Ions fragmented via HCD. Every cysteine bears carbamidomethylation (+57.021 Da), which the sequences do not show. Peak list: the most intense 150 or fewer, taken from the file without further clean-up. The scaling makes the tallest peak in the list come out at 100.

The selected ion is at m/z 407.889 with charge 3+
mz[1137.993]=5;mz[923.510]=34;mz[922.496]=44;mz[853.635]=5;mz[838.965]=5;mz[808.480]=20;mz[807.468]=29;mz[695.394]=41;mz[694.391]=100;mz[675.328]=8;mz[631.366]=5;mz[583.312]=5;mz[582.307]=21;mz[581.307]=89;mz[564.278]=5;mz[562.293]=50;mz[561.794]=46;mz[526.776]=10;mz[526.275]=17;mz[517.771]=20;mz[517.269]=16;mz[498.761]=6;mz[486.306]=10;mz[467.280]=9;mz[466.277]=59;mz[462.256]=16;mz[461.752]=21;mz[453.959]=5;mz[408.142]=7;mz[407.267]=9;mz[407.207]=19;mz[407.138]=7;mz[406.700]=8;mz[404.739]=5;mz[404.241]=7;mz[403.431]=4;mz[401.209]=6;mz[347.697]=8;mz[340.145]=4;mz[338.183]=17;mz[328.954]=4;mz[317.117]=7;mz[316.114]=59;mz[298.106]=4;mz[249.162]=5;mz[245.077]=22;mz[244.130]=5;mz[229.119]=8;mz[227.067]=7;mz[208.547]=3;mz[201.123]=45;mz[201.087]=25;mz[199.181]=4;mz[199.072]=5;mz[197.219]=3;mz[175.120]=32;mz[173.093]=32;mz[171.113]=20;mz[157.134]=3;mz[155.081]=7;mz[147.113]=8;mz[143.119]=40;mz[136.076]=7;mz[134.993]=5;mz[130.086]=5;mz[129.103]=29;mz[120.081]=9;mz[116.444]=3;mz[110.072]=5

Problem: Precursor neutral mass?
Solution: Neutral mass = 3 × (m/z − 1.00728) = 1220.645 Da.

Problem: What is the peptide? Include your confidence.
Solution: VAEDILDKYR [almost certain]

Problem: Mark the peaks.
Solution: Y immonium = 136.076 | a(2)+ = 143.119 | b(2)+ = 171.113 | int(AE-CO) = 173.093 | y(1)+ = 175.120 | int(AE) = 201.087 | int(DI-CO) = 201.123 | int(ED-H2O) = 227.067 | int(DI) = 229.119 | int(DK) = 244.130 | int(ED) = 245.077 | int(AED-H2O) = 298.106 | int(AED) = 316.114 | int(AED) iso1 = 317.117 | y(2)+ = 338.183 | y(5)++ = 347.697 | y(6)++ = 404.241 | y(6)++ iso1 = 404.739 | y(7)++ = 461.752 | y(7)++ iso1 = 462.256 | y(3)+ = 466.277 | y(3)+ iso1 = 467.280 | y(8)-H2O++ = 517.269 | y(8)-H2O++ iso1 = 517.771 | y(8)++ = 526.275 | y(8)++ iso1 = 526.776 | y(9)++ = 561.794 | y(9)++ iso1 = 562.293 | y(4)-NH3+ = 564.278 | y(4)+ = 581.307 | y(4)+ iso1 = 582.307 | y(4)+ iso2 = 583.312 | y(5)+ = 694.391 | y(5)+ iso1 = 695.394 | y(6)+ = 807.468 | y(7)+ = 922.496

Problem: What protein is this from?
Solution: GTPase-activating protein and VPS9 domain-containing protein 1 (GAPVD1, Q14C86), residues 1028 to 1037.

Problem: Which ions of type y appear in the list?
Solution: y1, y2, y3, y4, y5, y6, y7, y8 and y9.

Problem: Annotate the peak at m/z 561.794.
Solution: The ion at m/z 561.794 is y(9)++, corresponding to the last 9 residues (AEDILDKYR), charge 2+.